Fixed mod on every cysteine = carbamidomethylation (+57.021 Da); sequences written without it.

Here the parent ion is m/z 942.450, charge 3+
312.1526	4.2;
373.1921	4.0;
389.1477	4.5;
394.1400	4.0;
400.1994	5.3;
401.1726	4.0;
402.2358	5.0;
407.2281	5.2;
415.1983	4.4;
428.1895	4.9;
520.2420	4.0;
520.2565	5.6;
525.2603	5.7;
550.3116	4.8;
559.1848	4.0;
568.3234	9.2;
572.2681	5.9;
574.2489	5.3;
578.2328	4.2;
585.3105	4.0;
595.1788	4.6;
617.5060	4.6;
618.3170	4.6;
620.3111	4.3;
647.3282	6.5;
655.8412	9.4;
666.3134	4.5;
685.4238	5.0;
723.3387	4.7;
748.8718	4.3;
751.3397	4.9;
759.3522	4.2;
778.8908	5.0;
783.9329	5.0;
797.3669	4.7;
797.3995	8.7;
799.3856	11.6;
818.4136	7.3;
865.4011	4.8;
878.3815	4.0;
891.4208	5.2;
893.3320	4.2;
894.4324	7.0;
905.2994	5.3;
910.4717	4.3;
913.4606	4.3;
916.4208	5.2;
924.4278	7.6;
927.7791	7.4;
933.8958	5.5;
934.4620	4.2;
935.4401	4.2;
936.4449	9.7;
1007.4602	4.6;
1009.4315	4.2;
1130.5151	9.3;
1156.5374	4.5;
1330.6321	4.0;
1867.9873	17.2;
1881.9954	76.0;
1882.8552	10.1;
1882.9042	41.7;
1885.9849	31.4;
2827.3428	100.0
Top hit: REDLPADLEVTAWTDDGEIMGVQHK (highly likely, 90%)
PTMs: none | Theoretical neutral mass: 2824.3338 Da | Matched intensity: 14% | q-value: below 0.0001 | Neutral mass: 2824.328 Da | Residues the ladder does not order: R1-D3, P5-D7, V10-T11, D15-E18, I19-M20, G21-K25
Fragment matches: 401.1726 b3, 520.2565 b9^2+, 568.3234 y5, 620.3111 b11^2+, 647.3282 b12-NH3^2+, 655.8412 b12^2+, 748.8718 b13^2+, 797.3669 b7, 799.3856 b14^2+, 910.4717 b8, 936.4449 parent-H2O^3+, 1007.4602 b18^2+, 1156.5374 y21^2+

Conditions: The biological material was derived from Caulobacter vibrioides NA1000. Conditions of this sample: strain: NA1000; material: whole cells. Protein cleavage by trypsin. What were the spectra measured on? timsTOF Pro.